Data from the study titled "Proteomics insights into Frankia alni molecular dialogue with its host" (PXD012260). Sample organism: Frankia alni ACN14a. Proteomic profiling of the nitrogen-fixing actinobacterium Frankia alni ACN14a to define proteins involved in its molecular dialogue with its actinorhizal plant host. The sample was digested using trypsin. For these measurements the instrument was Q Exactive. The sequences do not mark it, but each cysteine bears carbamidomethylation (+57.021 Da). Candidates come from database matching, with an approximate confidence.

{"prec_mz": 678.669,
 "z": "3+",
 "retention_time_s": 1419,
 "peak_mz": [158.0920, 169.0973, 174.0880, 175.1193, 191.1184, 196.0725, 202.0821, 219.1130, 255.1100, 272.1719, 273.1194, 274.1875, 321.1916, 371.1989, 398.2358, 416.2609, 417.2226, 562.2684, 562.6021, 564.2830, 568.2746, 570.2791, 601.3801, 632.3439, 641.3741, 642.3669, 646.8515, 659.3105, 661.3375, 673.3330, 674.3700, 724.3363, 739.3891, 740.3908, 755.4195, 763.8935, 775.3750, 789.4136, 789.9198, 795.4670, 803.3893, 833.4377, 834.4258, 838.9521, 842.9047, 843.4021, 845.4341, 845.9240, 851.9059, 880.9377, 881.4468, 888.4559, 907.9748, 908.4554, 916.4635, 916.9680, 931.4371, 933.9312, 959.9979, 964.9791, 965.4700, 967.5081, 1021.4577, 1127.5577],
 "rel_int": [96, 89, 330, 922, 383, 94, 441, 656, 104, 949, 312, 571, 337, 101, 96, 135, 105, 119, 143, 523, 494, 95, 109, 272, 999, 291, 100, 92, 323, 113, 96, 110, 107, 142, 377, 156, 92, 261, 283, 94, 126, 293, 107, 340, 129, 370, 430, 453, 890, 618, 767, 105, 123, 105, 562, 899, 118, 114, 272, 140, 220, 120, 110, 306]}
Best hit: FALPSANGHGDGDGHGKGLAR (98%)
PTMs: none | Formula: C86H132N30O28 | Monoisotopic mass: 2032.9827 Da | Intensity explained: 26% | Bonds covered: 10 of 20 | Organism: Frankia alni | Neutral mass: 2032.985 Da | Order not fixed by the main ion series: F1-A2, S5-A6, N7-H9, G10-D11, G12-D13, G14-H15, G16-K17, G18-A20
Identified fragments: y1-NH3 = 158.0920, y1 = 175.1193, a2 = 191.1184, b2 = 219.1130, y8++ = 398.2358, y4 = 416.2609, y18+++ = 568.2746, y12++ = 570.2791, y6 = 601.3801, y15++ = 724.3363, y8 = 795.4670, y17++ = 803.3893, y18-H2O++ = 842.9047, y18-NH3++ = 843.4021, y18++ = 851.9059, y19++ = 908.4554, y10 = 967.5081
Likely also present: NSAAYWRGDEKNPQLQR (3+, m/z 678.34): b2 = 202.0821, b3 = 273.1194, y5 = 641.3741, y6 = 755.4195, b9 = 1021.4577